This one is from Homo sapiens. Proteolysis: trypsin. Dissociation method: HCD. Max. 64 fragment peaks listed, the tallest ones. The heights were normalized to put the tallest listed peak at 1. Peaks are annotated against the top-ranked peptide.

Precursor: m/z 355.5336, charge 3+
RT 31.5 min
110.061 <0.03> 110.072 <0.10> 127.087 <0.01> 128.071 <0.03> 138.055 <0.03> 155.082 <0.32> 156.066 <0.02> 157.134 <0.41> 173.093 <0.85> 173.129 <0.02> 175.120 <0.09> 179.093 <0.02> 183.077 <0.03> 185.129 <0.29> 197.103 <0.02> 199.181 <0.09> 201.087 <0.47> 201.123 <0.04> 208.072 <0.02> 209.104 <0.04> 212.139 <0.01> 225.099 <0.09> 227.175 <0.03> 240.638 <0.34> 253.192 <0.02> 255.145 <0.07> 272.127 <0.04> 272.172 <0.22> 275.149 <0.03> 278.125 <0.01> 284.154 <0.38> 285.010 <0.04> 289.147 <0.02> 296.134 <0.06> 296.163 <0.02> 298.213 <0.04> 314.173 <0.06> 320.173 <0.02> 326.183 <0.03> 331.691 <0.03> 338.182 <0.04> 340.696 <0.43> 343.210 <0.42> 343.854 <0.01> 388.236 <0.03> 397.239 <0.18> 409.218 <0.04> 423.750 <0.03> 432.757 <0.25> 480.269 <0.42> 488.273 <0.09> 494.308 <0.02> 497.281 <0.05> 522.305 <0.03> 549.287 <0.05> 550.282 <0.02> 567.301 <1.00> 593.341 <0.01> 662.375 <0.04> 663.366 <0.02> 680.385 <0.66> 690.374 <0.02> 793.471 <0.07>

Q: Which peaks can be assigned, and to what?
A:
mz,ion
175.120,y(1)
272.172,y(2)
343.210,y(3)
480.269,y(4)
240.638,y(4)++
567.301,y(5)
284.154,y(5)++
680.385,y(6)
340.696,y(6)++
793.471,y(7)
397.239,y(7)++
432.757,y(8)++
497.281,y(9)++
201.087,b(2)
272.127,b(3)
255.145,y(2)-NH3
326.183,y(3)-NH3
549.287,y(5)-H2O
275.149,y(5)-H2O++
662.375,y(6)-H2O
663.366,y(6)-NH3
331.691,y(6)-H2O++
388.236,y(7)-H2O++
423.750,y(8)-H2O++
488.273,y(9)-H2O++
183.077,b(2)-H2O
173.093,a(2)
157.134,internal AL-CO
173.129,internal LS-CO
185.129,internal AL
197.103,internal SH-CO
199.181,internal LL-CO
201.123,internal LS
209.104,internal HA
225.099,internal SH
227.175,internal LL
278.125,internal SHA-H2O
296.134,internal SHA
296.163,internal EAL-H2O
298.213,internal ALL
314.173,internal EAL
320.173,internal LSH-H2O
338.182,internal LSH
409.218,internal LSHA
110.072,imm H

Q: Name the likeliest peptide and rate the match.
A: AEALLSHAPR - secure, 99%

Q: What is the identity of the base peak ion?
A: m/z 567.301 = y(5); the last 5 residues (SHAPR), charge 1+.

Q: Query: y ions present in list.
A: y1, y2, y3, y4, y5, y6, y7, y8 and y9.